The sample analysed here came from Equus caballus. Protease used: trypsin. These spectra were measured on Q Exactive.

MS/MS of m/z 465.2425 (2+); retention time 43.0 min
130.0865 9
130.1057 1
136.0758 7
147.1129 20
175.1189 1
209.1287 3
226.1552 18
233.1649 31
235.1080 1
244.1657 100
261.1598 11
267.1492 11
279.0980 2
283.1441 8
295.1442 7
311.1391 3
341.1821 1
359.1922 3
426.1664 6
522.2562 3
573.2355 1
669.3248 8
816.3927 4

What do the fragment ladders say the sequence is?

Precursor: m/z 465.2425; charge: 2+; neutral mass: 928.470 Da.

With water plus a proton (19.018) as the starting point, the y ladder from the C-terminus reads:
y1 147.1129: +128.0951 = K
y2 244.1657: +97.0528 = P
y3 359.1922: +115.0265 = D
y4 522.2562: +163.0640 = Y
y5 669.3248: +147.0686 = F
y6 816.3927: +147.0679 = F
What is left from the last y ion to MH+: 113.09 = L/I

So the match is IFFYDPK, and its mass works out to 928.469 Da. Caveat: nothing in these steps tells L from I.

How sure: 99%
Identified fragments:
y1-NH3+ 130.0865
immonium Y 136.0758
y1+ 147.1129
y2-H2O+ 226.1552
a2+ 233.1649
y2+ 244.1657
b2+ 261.1598
int. FF-CO 267.1492
int. YD 279.0980
int. FY-CO 283.1441
int. FF 295.1442
int. FY 311.1391
y3-H2O+ 341.1821
y3+ 359.1922
int. FYD 426.1664
y4+ 522.2562
int. FFYD 573.2355
y5+ 669.3248
y6+ 816.3927